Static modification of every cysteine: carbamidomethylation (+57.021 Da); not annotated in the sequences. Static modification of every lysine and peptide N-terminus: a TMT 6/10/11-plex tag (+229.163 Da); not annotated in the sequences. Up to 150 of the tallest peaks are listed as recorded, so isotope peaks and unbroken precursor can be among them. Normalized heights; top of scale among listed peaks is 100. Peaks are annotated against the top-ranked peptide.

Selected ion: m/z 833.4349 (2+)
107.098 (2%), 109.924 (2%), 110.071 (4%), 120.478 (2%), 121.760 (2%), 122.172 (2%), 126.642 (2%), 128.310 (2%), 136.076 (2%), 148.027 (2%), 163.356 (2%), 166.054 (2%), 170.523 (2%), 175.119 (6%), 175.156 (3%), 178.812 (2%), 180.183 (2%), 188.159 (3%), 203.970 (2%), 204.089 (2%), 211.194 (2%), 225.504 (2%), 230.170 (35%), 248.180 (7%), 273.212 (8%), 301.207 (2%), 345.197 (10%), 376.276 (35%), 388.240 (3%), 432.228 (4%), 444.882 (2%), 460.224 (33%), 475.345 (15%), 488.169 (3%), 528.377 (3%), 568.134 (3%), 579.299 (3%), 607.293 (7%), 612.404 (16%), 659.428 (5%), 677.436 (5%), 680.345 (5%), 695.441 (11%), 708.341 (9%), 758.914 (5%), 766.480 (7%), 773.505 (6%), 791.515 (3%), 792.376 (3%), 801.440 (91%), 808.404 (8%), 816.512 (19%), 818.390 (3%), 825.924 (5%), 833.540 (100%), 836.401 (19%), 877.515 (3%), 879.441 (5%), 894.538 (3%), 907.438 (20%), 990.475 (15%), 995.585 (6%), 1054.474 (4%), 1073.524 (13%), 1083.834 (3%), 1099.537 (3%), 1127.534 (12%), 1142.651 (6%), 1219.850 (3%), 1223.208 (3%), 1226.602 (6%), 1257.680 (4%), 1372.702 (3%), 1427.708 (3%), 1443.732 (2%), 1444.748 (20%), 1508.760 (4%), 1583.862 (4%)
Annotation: imm H 110.071, whole tag 230.170, b1 345.197, y1 376.276, a2 432.228, b2 460.224, y2 475.345, a3 579.299, b3 607.293, y3 612.404, a4 680.345, y4-64 695.441, b4 708.341, y5-64 766.480, precursor-64(2+) 801.440, a5 808.404, b5-18 818.390, b5 836.401, a6 879.441, y6-64 894.538, b6 907.438, b7-64 990.475, y7-64 995.585, b7 1054.474, b8-64 1127.534, y8-64 1142.651, b9-64 1226.602, y9-64 1257.680
Likeliest peptide: DDFTQAM[Oxidation]HVK
Assignment confidence: firm
Theoretical neutral mass: 1664.8598 Da | Cleavages seen: 9 of 9 | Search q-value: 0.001 | Order not fixed by the main ion series: none

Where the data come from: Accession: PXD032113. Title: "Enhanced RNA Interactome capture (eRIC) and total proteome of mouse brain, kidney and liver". Species sampled: Mus musculus. Protein cleavage by trypsin. The peptides were measured on Orbitrap Fusion Lumos.